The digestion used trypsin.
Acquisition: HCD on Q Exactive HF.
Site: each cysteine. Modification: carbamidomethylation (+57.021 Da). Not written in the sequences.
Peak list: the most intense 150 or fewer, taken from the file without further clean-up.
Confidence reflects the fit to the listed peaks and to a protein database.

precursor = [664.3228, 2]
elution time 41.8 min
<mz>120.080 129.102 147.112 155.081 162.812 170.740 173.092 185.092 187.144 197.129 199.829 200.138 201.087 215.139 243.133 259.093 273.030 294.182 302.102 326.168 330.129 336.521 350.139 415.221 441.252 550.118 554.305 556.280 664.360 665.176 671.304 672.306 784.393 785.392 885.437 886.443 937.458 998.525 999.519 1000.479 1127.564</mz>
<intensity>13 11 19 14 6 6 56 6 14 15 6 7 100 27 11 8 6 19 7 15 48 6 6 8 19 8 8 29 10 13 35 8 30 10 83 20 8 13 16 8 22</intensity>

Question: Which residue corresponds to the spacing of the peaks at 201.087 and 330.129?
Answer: The spacing of 129.042 matches glutamate (E), whose residue mass is 129.043.

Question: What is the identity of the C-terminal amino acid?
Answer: Lysine [K].

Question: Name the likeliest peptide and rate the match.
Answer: AEEITIDDFFK, 99%

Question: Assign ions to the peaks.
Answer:
- imm F, 120.080
- y1-H2O+, 129.102
- y1+, 147.112
- a2+, 173.092
- internal-IT-CO, 187.144
- internal-IT-H2O, 197.129
- b2+, 201.087
- internal-IT, 215.139
- internal-EI, 243.133
- internal-EE, 259.093
- y2+, 294.182
- b3+, 330.129
- y3+, 441.252
- y4+, 556.280
- y5+, 671.304
- y5+ M+1, 672.306
- y6+, 784.393
- y6+ M+1, 785.392
- y7+, 885.437
- y7+ M+1, 886.443
- y8+, 998.525
- y9+, 1127.564

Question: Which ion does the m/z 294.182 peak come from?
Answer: m/z 294.182, ion y2+, the last 2 residues (FK), charge 1+.

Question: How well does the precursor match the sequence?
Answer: The mass error is -2.5 ppm, as the calculated m/z is 664.3245.